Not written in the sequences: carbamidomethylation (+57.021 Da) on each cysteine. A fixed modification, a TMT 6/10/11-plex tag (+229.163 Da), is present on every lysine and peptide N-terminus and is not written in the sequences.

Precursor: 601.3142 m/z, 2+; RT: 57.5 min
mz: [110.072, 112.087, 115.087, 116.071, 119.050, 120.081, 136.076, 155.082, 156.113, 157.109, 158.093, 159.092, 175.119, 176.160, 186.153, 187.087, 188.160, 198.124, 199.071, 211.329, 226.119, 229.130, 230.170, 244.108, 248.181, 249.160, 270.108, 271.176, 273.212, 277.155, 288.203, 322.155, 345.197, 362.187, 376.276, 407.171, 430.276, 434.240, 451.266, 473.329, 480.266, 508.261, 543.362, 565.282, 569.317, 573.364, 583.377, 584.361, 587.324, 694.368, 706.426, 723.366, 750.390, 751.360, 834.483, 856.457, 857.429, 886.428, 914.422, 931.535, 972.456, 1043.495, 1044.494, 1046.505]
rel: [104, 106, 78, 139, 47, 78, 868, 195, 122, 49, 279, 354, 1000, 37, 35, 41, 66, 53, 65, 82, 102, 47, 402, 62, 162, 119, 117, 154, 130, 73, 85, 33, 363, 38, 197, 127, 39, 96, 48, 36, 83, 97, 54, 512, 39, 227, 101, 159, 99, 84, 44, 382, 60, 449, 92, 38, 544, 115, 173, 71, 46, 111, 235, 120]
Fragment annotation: y1 +R 175.119 | y2 +L 288.203 | y3 +Y 451.266 | y5 +GW 694.368 | y6 +Y 857.429 | b1 +D 345.197 | b2 +Y 508.261 | b3 +G 565.282 | b4 +W 751.360 | b5 +Y 914.422 | y1-H2O 157.109 | y1-NH3 158.093 | y2-NH3 271.176 | y3-NH3 434.240 | a2 480.266 | a4 723.366 | a5 886.428 | GW internal 244.108 | YL-CO internal 249.160 | YL internal 277.155 | YGW internal 407.171 | immonium R-NH3 112.087 | immonium Y 136.076 | immonium W 159.092 | whole tag 230.170
Suggested sequence: DYGWYLR, confident, 99%
Elemental formula: C55[13C]4H81N12[15N]O14 | Monoisotopic mass: 1200.6130 Da | Precursor mass error: +0.7 ppm | Bonds covered: 6 of 6 | Organism: Synechococcus sp. | Precursor neutral mass: 1200.614 Da | Order taken from the database: none

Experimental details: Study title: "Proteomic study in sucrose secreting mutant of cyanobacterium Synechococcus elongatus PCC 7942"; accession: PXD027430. The sample was prepared from Synechococcus elongatus PCC 7942 = FACHB-805. Sample conditions: strain: PCC 7942. Digestion of the proteins employed trypsin. MS used: Q Exactive HF.